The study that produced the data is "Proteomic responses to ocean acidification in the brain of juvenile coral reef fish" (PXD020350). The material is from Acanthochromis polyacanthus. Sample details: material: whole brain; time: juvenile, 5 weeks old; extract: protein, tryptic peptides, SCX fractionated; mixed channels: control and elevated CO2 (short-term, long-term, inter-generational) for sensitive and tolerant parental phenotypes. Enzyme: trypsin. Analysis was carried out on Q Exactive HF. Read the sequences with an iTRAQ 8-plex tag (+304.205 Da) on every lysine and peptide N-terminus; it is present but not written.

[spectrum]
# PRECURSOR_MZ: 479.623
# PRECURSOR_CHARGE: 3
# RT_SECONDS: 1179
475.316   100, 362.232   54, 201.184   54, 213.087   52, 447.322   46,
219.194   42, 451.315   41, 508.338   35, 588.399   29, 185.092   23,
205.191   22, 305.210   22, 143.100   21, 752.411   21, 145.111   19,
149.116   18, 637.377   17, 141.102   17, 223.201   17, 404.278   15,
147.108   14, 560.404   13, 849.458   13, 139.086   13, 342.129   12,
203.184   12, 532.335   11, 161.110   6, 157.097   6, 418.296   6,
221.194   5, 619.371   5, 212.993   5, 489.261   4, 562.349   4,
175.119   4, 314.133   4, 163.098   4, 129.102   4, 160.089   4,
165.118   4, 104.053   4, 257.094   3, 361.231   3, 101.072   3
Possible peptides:
1. GLIPDEGK 99%
Modified residues: only the fixed ones; Share of listed intensity explained: 58%; Residues whose order the peaks leave open: none
Fragment assignments: y1 = 451.315; y2 = 508.338; y3 = 637.377; y4 = 752.411; y5 = 849.458; b1 = 362.232; b2 = 475.316; b3 = 588.399; y3-H2O = 619.371; a2 = 447.322; a3 = 560.404; PD-CO internal = 185.092; PD internal = 213.087; PDE internal = 342.129; whole tag = 305.210